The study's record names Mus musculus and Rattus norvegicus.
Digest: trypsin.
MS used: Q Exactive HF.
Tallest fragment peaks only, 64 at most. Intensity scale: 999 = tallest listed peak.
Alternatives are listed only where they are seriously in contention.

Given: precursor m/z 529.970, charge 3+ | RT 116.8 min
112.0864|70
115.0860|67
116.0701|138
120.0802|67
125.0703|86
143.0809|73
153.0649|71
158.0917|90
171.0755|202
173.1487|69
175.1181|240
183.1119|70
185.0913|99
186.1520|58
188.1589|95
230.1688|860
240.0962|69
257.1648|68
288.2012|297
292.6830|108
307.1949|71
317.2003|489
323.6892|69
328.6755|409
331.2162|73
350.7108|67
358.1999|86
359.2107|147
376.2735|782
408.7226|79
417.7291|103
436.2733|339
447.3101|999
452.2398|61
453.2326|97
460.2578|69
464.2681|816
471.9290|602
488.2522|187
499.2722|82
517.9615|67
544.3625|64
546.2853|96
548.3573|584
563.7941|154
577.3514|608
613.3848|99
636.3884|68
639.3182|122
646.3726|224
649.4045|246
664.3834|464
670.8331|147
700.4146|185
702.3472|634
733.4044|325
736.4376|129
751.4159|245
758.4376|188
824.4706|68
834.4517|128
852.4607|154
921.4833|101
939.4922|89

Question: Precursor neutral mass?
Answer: Taking the proton mass 1.00728 off the m/z and then multiplying by 3 gives 1586.888 Da.

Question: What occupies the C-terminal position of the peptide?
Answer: Lysine, K.

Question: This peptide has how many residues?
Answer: Number of residues: 11.

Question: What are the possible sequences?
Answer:
  (tmt)-SFLSSTSTTAK(tmt) - 0.99

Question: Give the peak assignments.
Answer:
120.0802: immonium F
230.1688: cleaved tag
317.2003: b1
376.2735: y1
436.2733: a2
447.3101: y2
464.2681: b2
548.3573: y3
577.3514: b3
636.3884: a4
646.3726: b4-H2O
649.4045: y4
664.3834: b4
733.4044: b5-H2O
736.4376: y5
751.4159: b5
824.4706: a6
834.4517: b6-H2O
852.4607: b6
921.4833: b7-H2O
939.4922: b7